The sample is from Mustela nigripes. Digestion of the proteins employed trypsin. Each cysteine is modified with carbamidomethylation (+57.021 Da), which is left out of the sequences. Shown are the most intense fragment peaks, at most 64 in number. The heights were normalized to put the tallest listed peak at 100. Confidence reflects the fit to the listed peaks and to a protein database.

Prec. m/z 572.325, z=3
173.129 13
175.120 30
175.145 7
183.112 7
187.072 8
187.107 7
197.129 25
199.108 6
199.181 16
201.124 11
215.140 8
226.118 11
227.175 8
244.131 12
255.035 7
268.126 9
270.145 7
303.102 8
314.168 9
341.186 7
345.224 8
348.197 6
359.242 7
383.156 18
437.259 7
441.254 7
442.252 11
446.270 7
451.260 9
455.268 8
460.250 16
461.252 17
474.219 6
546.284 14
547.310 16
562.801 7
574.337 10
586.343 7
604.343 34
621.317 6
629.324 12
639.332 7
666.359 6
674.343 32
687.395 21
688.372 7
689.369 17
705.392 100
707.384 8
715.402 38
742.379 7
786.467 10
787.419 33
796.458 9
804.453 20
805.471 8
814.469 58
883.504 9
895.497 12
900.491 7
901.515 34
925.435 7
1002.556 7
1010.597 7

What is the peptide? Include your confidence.
KLSISGQ[+0.9840]VPVTGTSLAR
How sure: 0.90

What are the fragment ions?
internal LS-CO	173.13
y1	175.12
internal LS-H2O	183.11
internal GQ[+0.9840]	187.07
internal VP	197.13
internal LS	201.12
y3	359.24
y9-H2O 2+	442.25
y4	446.27
y9 2+	451.26
y6	604.34
y7-NH3	688.37
y7	705.39
b7	715.40
b8-H2O	796.46
y8	804.45
b8	814.47
y9-H2O	883.50
y9	901.52
b10	1010.60

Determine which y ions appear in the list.
y1, y3, y4, y6, y7, y8 and y9.

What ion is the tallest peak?
Peak m/z 705.392 -> y7: the last 7 residues (TGTSLAR), charge 1+.